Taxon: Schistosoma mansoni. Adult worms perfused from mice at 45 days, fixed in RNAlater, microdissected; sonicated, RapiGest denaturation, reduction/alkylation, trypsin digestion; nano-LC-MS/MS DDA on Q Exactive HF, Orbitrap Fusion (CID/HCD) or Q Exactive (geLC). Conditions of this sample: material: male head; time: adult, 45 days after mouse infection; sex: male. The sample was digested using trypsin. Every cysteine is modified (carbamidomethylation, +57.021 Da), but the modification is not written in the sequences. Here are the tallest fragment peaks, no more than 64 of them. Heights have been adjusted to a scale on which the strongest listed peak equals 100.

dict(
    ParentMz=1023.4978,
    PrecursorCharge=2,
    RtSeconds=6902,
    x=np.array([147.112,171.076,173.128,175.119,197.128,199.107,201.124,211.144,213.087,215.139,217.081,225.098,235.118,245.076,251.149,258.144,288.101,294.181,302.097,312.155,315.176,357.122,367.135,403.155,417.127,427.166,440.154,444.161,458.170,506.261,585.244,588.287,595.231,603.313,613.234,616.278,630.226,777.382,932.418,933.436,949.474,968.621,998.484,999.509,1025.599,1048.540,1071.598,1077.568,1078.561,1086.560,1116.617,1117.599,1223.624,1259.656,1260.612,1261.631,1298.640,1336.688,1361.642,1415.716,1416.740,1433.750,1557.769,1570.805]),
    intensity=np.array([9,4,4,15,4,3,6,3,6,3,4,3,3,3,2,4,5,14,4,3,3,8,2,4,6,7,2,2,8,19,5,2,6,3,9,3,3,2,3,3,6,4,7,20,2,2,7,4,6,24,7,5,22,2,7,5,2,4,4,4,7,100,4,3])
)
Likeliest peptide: (+42.01)-MNSTHPLHSSYSNLLFR
Probability correct: 99%
PTMs: acetylation on the N-terminus
Theoretical neutral mass: 2044.9789 Da
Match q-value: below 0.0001
Protein match: Delta-aminolevulinic acid dehydratase (A0A3Q0KFB6)
Location: 1-17
Protein's organism: Schistosoma mansoni
Neutral mass: 2044.981 Da
Ions assigned: 175.119: y1 | 211.144: int. PL | 225.098: int. HS | 235.118: int. HP | 251.149: int. LH | 288.101: b2 | 357.122: b3-H2O | 458.170: b4-H2O | 585.244: a5 | 595.231: b5-H2O | 603.313: y10-H2O^2+ | 613.234: b5 | 777.382: y13-NH3^2+ | 999.509: y8 | 1086.560: y9 | 1223.624: y10 | 1336.688: y11 | 1415.716: y12-H2O | 1416.740: y12-NH3 | 1433.750: y12 | 1570.805: y13